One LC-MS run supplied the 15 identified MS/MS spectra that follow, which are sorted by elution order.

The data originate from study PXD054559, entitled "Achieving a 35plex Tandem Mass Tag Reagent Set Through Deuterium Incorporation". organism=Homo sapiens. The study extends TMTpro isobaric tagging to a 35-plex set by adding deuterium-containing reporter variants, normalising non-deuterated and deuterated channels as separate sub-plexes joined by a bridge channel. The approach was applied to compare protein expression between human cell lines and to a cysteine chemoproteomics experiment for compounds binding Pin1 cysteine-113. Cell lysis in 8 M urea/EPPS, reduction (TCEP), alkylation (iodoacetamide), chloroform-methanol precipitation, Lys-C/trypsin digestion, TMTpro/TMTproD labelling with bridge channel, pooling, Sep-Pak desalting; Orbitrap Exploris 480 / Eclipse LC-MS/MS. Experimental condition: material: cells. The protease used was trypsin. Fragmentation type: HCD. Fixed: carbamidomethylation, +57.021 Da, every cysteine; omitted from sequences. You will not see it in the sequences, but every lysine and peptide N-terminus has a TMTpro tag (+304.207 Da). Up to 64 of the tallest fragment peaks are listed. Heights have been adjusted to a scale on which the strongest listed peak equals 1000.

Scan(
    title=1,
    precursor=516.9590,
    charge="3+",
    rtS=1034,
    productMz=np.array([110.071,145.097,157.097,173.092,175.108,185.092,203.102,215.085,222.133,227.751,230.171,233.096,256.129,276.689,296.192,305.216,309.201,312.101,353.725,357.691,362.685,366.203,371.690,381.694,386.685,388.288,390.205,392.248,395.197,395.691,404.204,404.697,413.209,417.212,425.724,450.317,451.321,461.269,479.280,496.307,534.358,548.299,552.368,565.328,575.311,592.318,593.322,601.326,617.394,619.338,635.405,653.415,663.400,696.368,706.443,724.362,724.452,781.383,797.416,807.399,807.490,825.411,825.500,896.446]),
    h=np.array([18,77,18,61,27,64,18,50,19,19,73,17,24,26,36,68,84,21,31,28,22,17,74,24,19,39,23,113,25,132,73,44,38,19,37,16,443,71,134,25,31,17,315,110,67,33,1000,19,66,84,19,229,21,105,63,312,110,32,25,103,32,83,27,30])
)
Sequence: SSNMTATTK
Confidence: confident
Annotated peaks: 145.097 is internal TA-CO; 173.092 is internal TA; 175.108 is internal TT-CO; 185.092 is internal TT-H2O; 203.102 is internal TT; 215.085 is internal MT-H2O; 233.096 is internal MT; 276.689 is y2(2+); 305.216 is tag ion; 353.725 is y4-H2O(2+); 392.248 is b1; 451.321 is y1; 461.269 is b2-H2O; 479.280 is b2; 534.358 is y2-H2O; 552.368 is y2; 565.328 is a3; 575.311 is b3-H2O; 593.322 is b3; 635.405 is y3-H2O; 653.415 is y3; 696.368 is a4; 706.443 is y4-H2O; 724.362 is b4; 724.452 is y4; 797.416 is a5; 807.399 is b5-H2O; 807.490 is y5-H2O; 825.411 is b5; 825.500 is y5; 896.446 is b6

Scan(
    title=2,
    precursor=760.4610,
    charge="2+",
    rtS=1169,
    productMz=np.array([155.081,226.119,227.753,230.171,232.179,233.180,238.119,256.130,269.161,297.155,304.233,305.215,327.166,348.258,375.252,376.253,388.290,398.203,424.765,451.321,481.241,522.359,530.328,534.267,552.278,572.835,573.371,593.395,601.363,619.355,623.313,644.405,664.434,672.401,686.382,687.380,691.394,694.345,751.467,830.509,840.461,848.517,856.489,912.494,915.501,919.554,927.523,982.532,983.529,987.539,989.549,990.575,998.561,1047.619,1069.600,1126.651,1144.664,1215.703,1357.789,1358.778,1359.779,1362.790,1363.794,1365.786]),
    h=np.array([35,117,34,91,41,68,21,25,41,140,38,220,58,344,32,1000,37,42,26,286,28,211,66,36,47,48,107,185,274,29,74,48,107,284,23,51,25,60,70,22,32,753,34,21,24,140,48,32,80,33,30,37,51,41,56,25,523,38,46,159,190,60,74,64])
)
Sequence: APGAAPSAAAK
Confidence: confident
Annotated peaks: 155.081 is internal PG; 226.119 is internal PGA; 238.119 is internal APS-H2O; 256.130 is internal APS; 297.155 is internal PGAA; 305.215 is tag ion; 327.166 is internal AAPS; 348.258 is a1; 376.253 is b1; 398.203 is internal PSAAA; 424.765 is y6(2+); 451.321 is y1; 481.241 is internal PGAAPS; 522.359 is y2; 530.328 is b3; 572.835 is y10(2+); 573.371 is a4; 593.395 is y3; 601.363 is b4; 644.405 is a5; 664.434 is y4; 672.401 is b5; 751.467 is y5; 830.509 is y6-H2O; 848.517 is y6; 856.489 is b7; 919.554 is y7; 927.523 is b8; 998.561 is b9; 1047.619 is y9; 1069.600 is b10; 1126.651 is y10-H2O; 1144.664 is y10

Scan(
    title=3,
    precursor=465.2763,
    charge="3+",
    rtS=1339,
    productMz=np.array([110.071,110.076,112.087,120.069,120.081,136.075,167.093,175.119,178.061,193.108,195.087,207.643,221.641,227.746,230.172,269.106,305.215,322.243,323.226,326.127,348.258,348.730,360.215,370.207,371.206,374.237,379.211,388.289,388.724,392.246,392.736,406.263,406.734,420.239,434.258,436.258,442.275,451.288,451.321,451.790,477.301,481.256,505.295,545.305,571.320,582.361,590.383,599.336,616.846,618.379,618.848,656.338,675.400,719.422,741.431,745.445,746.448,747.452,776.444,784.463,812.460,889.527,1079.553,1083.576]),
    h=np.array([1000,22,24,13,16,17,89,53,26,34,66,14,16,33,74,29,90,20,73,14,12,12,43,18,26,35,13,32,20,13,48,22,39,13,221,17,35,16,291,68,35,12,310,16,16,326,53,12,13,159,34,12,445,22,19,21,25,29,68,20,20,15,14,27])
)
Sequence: EAIGHMK
Confidence: confident
Annotated peaks: 110.071 is imm H; 167.093 is internal GH-CO; 195.087 is internal GH; 269.106 is internal HM; 305.215 is tag ion; 326.127 is internal GHM; 360.215 is y3(2+); 379.211 is internal AIGH; 388.724 is y4(2+); 406.263 is a1; 406.734 is b5(2+); 434.258 is b1; 451.321 is y1; 477.301 is a2; 505.295 is b2; 582.361 is y2; 590.383 is a3; 618.379 is b3; 675.400 is b4; 719.422 is y3; 776.444 is y4; 784.463 is a5; 812.460 is b5; 889.527 is y5

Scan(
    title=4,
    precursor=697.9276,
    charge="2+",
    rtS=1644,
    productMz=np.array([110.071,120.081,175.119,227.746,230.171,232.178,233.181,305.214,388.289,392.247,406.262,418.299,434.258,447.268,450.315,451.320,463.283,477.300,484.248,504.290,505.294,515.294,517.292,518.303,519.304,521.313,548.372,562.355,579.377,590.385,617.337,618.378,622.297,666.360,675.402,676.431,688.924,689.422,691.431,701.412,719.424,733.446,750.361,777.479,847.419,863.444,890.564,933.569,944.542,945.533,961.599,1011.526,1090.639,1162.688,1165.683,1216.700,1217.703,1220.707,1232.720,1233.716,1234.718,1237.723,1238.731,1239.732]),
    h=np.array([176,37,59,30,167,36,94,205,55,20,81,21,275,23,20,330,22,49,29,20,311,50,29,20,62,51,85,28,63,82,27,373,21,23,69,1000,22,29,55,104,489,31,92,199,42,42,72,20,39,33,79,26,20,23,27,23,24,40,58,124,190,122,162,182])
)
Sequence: EALTPQK
Confidence: confident
Annotated peaks: 305.214 is tag ion; 406.262 is a1; 434.258 is b1; 451.320 is y1; 477.300 is a2; 505.294 is b2; 562.355 is y2-NH3; 579.377 is y2; 590.385 is a3; 618.378 is b3; 676.431 is y3; 688.924 is precursor-H2O(2+); 689.422 is precursor-NH3(2+); 691.431 is a4; 701.412 is b4-H2O; 719.424 is b4; 777.479 is y4; 890.564 is y5; 944.542 is b6; 961.599 is y6

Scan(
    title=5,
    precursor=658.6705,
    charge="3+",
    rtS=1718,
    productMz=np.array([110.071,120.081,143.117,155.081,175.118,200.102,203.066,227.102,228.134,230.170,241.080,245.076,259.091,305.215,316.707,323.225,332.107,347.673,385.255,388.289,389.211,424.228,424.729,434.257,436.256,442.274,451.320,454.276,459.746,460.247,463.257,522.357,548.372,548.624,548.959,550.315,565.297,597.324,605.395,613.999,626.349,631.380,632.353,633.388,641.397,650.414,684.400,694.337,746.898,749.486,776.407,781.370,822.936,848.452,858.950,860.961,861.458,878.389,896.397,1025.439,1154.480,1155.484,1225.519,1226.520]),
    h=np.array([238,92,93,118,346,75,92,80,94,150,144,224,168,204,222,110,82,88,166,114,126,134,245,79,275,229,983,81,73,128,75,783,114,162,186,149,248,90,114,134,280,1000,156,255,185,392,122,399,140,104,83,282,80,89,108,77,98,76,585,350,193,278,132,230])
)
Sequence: MEESDEEAVQAK
Confidence: confident
Annotated peaks: 305.215 is tag ion; 332.107 is internal ESD; 436.256 is b1; 451.320 is y1; 522.357 is y2; 565.297 is b2; 597.324 is y8(2+); 633.388 is y3-NH3; 650.414 is y3; 694.337 is b3; 749.486 is y4; 781.370 is b4; 878.389 is b5-H2O; 896.397 is b5; 1025.439 is b6; 1154.480 is b7; 1225.519 is b8

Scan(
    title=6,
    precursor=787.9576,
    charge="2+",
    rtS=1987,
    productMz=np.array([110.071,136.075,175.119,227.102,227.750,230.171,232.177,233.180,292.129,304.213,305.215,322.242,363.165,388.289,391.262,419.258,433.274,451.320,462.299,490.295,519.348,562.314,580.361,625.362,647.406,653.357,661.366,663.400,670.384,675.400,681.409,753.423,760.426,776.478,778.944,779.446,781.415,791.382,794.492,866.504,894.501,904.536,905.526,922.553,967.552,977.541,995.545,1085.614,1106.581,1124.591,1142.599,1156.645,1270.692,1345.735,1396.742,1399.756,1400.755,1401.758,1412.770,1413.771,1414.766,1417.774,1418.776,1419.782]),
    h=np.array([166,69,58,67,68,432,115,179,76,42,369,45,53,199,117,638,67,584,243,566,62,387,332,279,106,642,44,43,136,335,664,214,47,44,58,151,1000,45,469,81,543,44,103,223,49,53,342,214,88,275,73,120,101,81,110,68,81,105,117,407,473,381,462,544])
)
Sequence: NAYQLTEK
Confidence: confident
Annotated peaks: 136.075 is imm Y; 292.129 is internal YQ; 305.215 is tag ion; 363.165 is internal AYQ; 391.262 is a1; 419.258 is b1; 451.320 is y1; 462.299 is a2; 490.295 is b2; 580.361 is y2; 625.362 is a3; 653.357 is b3; 663.400 is y3-H2O; 681.409 is y3; 753.423 is a4; 776.478 is y4-H2O; 778.944 is precursor-H2O(2+); 779.446 is precursor-NH3(2+); 781.415 is b4; 794.492 is y4; 866.504 is a5; 894.501 is b5; 904.536 is y5-H2O; 905.526 is y5-NH3; 922.553 is y5; 967.552 is a6; 977.541 is b6-H2O; 995.545 is b6; 1085.614 is y6; 1106.581 is b7-H2O; 1124.591 is b7; 1156.645 is y7

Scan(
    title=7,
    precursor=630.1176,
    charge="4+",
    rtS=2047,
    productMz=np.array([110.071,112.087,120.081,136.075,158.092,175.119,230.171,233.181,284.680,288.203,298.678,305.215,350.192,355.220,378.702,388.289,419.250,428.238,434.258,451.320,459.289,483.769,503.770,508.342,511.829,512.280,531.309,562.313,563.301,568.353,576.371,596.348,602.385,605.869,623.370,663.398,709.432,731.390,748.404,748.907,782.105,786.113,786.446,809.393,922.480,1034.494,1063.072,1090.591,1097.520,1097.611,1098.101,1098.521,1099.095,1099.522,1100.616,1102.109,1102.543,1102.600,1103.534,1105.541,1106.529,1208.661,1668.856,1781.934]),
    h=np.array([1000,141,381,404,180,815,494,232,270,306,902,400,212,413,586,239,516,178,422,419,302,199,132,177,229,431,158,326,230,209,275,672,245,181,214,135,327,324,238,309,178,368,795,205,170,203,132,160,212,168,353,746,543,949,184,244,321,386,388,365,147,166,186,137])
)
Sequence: KIGDTSVSYKYTSR
Confidence: probable
Annotated peaks: 112.087 is imm R-NH3; 136.075 is imm Y; 158.092 is y1-NH3; 175.119 is y1; 305.215 is tag ion; 511.829 is b4(2+); 605.869 is b6(2+); 748.404 is y10(2+); 748.907 is y10(2+)+i; 1208.661 is y7

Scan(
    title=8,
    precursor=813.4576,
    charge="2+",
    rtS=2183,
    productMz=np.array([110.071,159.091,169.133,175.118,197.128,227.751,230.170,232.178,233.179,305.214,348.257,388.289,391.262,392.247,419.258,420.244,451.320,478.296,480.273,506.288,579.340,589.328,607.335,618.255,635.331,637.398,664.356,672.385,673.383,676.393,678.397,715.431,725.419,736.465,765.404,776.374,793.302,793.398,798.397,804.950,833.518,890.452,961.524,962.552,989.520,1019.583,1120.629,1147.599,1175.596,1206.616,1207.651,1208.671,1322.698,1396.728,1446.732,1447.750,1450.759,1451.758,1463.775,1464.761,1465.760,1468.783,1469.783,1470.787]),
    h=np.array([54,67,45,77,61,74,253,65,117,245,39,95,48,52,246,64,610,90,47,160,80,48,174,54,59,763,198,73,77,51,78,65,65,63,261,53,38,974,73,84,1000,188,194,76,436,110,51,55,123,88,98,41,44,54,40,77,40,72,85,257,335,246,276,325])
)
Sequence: NSTGEPVWK
Confidence: confident
Annotated peaks: 159.091 is imm W; 169.133 is internal PV-CO; 197.128 is internal PV; 305.214 is tag ion; 391.262 is a1; 419.258 is b1; 451.320 is y1; 478.296 is a2; 506.288 is b2; 579.340 is a3; 589.328 is b3-H2O; 607.335 is b3; 637.398 is y2; 664.356 is b4; 736.465 is y3; 765.404 is a5; 776.374 is b5-NH3; 793.398 is b5; 804.950 is precursor-NH3(2+); 833.518 is y4; 890.452 is b6; 961.524 is a7; 962.552 is y5; 989.520 is b7; 1019.583 is y6; 1120.629 is y7; 1147.599 is a8; 1175.596 is b8; 1207.651 is y8

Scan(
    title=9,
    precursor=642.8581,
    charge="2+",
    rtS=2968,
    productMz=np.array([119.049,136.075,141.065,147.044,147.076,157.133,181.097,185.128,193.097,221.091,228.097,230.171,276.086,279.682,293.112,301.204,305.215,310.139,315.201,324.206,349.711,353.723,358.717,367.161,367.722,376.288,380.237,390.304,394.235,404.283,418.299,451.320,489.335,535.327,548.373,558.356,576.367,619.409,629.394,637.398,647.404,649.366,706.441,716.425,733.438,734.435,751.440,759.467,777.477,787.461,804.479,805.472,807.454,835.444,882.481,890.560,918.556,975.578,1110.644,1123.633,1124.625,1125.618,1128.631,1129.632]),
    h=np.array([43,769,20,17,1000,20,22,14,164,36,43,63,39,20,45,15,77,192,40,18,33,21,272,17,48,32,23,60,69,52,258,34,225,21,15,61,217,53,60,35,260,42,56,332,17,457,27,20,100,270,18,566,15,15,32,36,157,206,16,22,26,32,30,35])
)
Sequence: LASASALGYQ
Confidence: confident
Annotated peaks: 136.075 is imm Y; 147.076 is y1; 157.133 is internal AL-CO; 185.128 is internal AL; 193.097 is internal GY-CO; 221.091 is internal GY; 293.112 is y2-NH3; 305.215 is tag ion; 310.139 is y2; 367.161 is y3; 390.304 is a1; 418.299 is b1; 489.335 is b2; 548.373 is a3; 558.356 is b3-H2O; 576.367 is b3; 619.409 is a4; 629.394 is b4-H2O; 647.404 is b4; 706.441 is a5; 716.425 is b5-H2O; 734.435 is b5; 777.477 is a6; 787.461 is b6-H2O; 805.472 is b6; 890.560 is a7; 918.556 is b7; 975.578 is b8

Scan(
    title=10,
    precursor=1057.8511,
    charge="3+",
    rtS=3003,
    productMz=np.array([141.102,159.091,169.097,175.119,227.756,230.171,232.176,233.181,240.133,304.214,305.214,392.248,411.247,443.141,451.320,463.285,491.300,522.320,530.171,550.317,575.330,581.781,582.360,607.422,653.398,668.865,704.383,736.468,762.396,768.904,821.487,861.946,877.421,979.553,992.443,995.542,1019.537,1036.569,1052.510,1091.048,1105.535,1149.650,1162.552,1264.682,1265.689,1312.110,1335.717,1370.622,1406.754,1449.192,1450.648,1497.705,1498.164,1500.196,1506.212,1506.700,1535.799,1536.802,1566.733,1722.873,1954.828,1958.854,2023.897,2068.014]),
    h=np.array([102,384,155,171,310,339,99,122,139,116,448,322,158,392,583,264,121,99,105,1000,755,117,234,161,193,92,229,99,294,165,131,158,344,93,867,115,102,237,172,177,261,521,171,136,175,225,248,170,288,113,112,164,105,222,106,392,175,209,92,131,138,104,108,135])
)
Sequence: SASPDDDLGSSNWEAADLGNEERK
Confidence: confident
Annotated peaks: 159.091 is imm W; 304.214 is y2(2+); 305.214 is tag ion; 392.248 is b1; 443.141 is internal PDDD; 451.320 is y1; 463.285 is b2; 522.320 is a3; 550.317 is b3; 575.330 is y7(2+); 607.422 is y2; 736.468 is y3; 762.396 is b5; 877.421 is b6; 979.553 is y5; 992.443 is b7; 1019.537 is y6-NH3; 1036.569 is y6; 1105.535 is b8; 1149.650 is y7; 1162.552 is b9; 1264.682 is y8; 1265.689 is y8+i; 1335.717 is y9; 1406.754 is y10; 1450.648 is b12; 1535.799 is y11; 1536.802 is y11+i

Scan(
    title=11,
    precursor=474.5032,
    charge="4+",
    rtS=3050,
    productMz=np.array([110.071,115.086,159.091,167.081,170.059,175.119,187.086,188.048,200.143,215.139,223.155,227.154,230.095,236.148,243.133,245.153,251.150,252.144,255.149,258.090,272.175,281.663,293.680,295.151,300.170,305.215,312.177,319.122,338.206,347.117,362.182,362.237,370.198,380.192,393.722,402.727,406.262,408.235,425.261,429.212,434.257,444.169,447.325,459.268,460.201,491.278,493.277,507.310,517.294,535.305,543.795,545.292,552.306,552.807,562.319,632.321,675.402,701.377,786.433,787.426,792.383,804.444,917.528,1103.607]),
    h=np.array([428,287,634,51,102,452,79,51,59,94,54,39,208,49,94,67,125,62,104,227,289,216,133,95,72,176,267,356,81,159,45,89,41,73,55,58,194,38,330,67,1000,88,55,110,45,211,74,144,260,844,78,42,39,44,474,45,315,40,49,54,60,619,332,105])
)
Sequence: ETPCWIEIHLHR
Confidence: confident
Annotated peaks: 110.071 is imm H; 159.091 is imm W; 175.119 is y1; 215.139 is internal IE-CO; 223.155 is internal IH-CO; 230.095 is internal PC-CO; 243.133 is internal IE; 251.150 is internal IH; 258.090 is internal PC; 272.175 is internal WI-CO; 281.663 is y4(2+); 295.151 is y2-NH3; 300.170 is internal WI; 305.215 is tag ion; 312.177 is y2; 319.122 is internal CW-CO; 338.206 is y5(2+); 347.117 is internal CW; 362.182 is internal EIH-H2O; 380.192 is internal EIH; 393.722 is y6-H2O(2+); 402.727 is y6(2+); 406.262 is a1; 408.235 is y3-NH3; 425.261 is y3; 429.212 is internal WIE; 434.257 is b1; 444.169 is internal PCW; 459.268 is y7(2+); 460.201 is internal CWI; 493.277 is internal IEIH; 507.310 is a2; 517.294 is b2-H2O; 535.305 is b2; 543.795 is y8-NH3(2+); 545.292 is y4-NH3; 552.306 is y8(2+); 552.807 is y8(2+)+i; 562.319 is y4; 632.321 is y9(2+); 675.402 is y5; 786.433 is y6-H2O; 787.426 is y6-NH3; 792.383 is b4; 804.444 is y6; 917.528 is y7; 1103.607 is y8

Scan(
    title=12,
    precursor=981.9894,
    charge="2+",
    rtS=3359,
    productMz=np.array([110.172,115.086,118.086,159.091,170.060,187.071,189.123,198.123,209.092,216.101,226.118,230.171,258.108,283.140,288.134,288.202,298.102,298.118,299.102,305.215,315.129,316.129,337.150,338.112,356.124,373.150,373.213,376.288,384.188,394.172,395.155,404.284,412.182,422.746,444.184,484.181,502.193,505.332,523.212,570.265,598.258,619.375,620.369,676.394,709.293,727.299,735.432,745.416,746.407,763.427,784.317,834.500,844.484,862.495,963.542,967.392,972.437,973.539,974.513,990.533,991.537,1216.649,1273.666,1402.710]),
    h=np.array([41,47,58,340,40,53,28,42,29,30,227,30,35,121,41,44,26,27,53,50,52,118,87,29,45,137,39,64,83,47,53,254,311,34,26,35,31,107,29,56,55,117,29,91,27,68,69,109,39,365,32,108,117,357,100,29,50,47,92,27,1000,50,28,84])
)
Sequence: VTNGSVEPQGEWEGAV
Confidence: confident
Annotated peaks: 118.086 is y1; 159.091 is imm W; 187.071 is internal GE; 189.123 is y2; 198.123 is internal PQ-CO; 226.118 is internal PQ; 258.108 is internal EGA; 283.140 is internal PQG; 288.134 is internal EW-CO; 298.118 is internal EW-H2O; 305.215 is tag ion; 315.129 is internal QGE; 316.129 is internal EW; 373.150 is internal GEW; 376.288 is a1; 404.284 is b1; 412.182 is internal EPQG; 444.184 is internal WEGA; 502.193 is internal GEWE; 505.332 is b2; 598.258 is internal PQGEW; 619.375 is b3; 676.394 is b4; 727.299 is internal PQGEWE; 735.432 is a5; 745.416 is b5-H2O; 746.407 is b5-NH3; 763.427 is b5; 834.500 is a6; 844.484 is b6-H2O; 862.495 is b6; 963.542 is a7; 972.437 is y9; 974.513 is b7-NH3; 991.537 is b7; 1216.649 is b9; 1273.666 is b10; 1402.710 is b11

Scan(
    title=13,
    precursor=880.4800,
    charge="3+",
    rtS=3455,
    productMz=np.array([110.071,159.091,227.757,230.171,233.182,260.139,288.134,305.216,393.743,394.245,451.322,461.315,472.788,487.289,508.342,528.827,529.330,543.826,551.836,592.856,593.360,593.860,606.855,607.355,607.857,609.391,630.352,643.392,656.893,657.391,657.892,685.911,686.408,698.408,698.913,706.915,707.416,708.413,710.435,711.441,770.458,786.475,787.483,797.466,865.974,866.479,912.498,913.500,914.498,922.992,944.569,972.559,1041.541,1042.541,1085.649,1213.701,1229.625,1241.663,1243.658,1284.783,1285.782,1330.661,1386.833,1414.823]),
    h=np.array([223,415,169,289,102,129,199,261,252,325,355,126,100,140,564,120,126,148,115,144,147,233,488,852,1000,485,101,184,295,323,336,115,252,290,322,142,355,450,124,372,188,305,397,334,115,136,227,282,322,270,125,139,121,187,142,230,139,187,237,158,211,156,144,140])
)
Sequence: RLPDGQLQVTWEDSTTGK
Confidence: confident
Annotated peaks: 159.091 is imm W; 305.216 is tag ion; 393.743 is b4(2+); 451.322 is y1; 461.315 is b1; 508.342 is y2; 606.855 is b8(2+); 609.391 is y3; 698.408 is b10-NH3(2+); 698.913 is b10-NH3(2+)+i; 706.915 is b10(2+); 710.435 is y4; 786.475 is b4; 797.466 is y5; 912.498 is y6; 1041.541 is y7

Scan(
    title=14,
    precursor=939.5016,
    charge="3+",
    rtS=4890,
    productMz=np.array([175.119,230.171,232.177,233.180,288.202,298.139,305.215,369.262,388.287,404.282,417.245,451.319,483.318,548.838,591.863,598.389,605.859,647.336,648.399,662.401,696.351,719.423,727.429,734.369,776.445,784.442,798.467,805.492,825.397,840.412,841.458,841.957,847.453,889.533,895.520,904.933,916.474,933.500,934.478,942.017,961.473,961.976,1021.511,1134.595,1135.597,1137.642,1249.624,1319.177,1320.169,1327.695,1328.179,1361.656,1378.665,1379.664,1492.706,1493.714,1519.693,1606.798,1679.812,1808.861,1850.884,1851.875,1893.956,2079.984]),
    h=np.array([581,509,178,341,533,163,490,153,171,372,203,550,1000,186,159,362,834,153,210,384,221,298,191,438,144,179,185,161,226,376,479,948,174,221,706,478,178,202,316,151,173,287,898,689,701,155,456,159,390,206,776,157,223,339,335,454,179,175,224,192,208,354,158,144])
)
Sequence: VYFSDRLYSEDELPAEFK
Confidence: probable
Annotated peaks: 305.215 is tag ion; 404.282 is b1; 451.319 is y1; 598.389 is y2; 727.429 is y3; 798.467 is y4; 840.412 is b11(2+); 895.520 is y5; 904.933 is b12(2+); 916.474 is b5; 961.473 is b13(2+); 961.976 is b13(2+)+i; 1137.642 is y7; 1679.812 is b11; 1808.861 is b12
Probably mixed in: KLDMNLNEDISSLSTEELR (3+), giving 175.119 is y1; 288.202 is y2; 417.245 is y3; 647.336 is y5; 734.369 is y6; 847.453 is y7; 934.478 is y8; 1021.511 is y9; 1134.595 is y10; 1249.624 is y11; 1378.665 is y12; 1492.706 is y13; 1850.884 is y16

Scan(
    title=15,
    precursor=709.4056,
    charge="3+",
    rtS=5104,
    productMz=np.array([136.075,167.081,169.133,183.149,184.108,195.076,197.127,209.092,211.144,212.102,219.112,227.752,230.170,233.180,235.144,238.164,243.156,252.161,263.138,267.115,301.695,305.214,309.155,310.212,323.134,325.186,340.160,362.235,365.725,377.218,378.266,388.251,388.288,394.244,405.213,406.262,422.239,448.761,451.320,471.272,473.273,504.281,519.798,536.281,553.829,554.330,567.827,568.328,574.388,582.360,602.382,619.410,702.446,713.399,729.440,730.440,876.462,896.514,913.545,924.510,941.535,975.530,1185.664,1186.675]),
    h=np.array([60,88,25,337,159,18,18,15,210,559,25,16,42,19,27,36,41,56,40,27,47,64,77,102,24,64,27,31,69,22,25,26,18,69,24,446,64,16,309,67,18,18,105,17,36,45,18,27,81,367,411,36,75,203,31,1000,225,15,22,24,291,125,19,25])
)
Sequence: TPVQPNPIVYMMK
Confidence: confident
Annotated peaks: 136.075 is imm Y; 169.133 is internal PV-CO; 183.149 is internal PI-CO; 184.108 is internal PN-CO; 197.127 is internal PV; 211.144 is internal PI; 212.102 is internal PN; 235.144 is internal VY-CO; 263.138 is internal VY; 305.214 is tag ion; 309.155 is internal PNP; 310.212 is internal PIV; 325.186 is internal PVQ; 340.160 is internal QPN; 378.266 is a1; 406.262 is b1; 422.239 is internal PVQP; 451.320 is y1; 473.273 is internal PIVY; 536.281 is internal PVQPN; 574.388 is a3; 582.360 is y2; 602.382 is b3; 702.446 is a4; 713.399 is y3; 730.440 is b4; 876.462 is y4; 913.545 is a6; 924.510 is b6-NH3; 941.535 is b6; 975.530 is y5; 1185.664 is y7; 1186.675 is y7+i